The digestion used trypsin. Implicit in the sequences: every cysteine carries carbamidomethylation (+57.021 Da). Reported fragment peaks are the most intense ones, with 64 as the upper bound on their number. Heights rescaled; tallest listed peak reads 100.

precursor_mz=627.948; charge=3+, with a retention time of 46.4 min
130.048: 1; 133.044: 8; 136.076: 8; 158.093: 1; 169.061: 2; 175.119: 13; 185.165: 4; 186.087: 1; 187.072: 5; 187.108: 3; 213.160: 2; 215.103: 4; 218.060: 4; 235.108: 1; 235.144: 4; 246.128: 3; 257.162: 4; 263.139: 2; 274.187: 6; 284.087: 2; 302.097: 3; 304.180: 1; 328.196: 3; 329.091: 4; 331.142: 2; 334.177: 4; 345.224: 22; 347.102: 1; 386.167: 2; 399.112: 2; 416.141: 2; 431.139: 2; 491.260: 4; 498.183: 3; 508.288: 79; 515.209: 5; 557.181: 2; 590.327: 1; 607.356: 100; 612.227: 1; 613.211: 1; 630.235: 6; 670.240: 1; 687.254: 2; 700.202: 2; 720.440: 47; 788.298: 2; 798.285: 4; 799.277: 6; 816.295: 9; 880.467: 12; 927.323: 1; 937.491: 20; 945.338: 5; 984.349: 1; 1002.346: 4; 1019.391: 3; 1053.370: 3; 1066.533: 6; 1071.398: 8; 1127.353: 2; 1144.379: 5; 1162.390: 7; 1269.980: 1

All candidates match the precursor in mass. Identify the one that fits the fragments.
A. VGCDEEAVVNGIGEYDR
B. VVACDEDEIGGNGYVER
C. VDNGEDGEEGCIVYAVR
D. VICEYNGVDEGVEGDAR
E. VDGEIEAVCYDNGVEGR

C. b and y ions matched in the spectrum: 1 for A, 1 for B, 18 for C, 2 for D and 2 for E.

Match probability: 99%
Explained peaks: 607.36 y5, 508.29 y4, 720.44 y6, 345.22 y3, 937.49 y8, 175.12 y1, 880.47 y7, 816.30 b8, 136.08 imm Y, 133.04 imm C(cam), 1162.39 b11, 799.28 b8-NH3, 274.19 y2, 1066.53 y9, 630.24 b6, 515.21 b5, 945.34 b9, 187.07 internal GE, 1144.38 b11-H2O, 798.29 b8-H2O, 334.18 internal VYA, 235.14 internal VY-CO, 185.17 internal IV-CO, 257.16 y2-NH3, 329.09 internal EGC-H2O, 491.26 y4-NH3, 218.06 internal GC, 215.10 b2, 302.10 internal GED, 328.20 y3-NH3, 187.11 a2, 498.18 b5-NH3, 169.06 internal GE-H2O, 263.14 internal VY, 284.09 internal GED-H2O, 416.14 internal DNGE, 213.16 internal IV, 687.25 b7, 386.17 b4, 431.14 internal EDGE, 331.14 internal GCI, 158.09 y1-NH3, 590.33 y5-NH3, 347.10 internal EGC, 613.21 b6-NH3, 984.35 b10-H2O, 235.11 internal YA, 927.32 b9-H2O, 670.24 b7-NH3, 304.18 y5++, 612.23 b6-H2O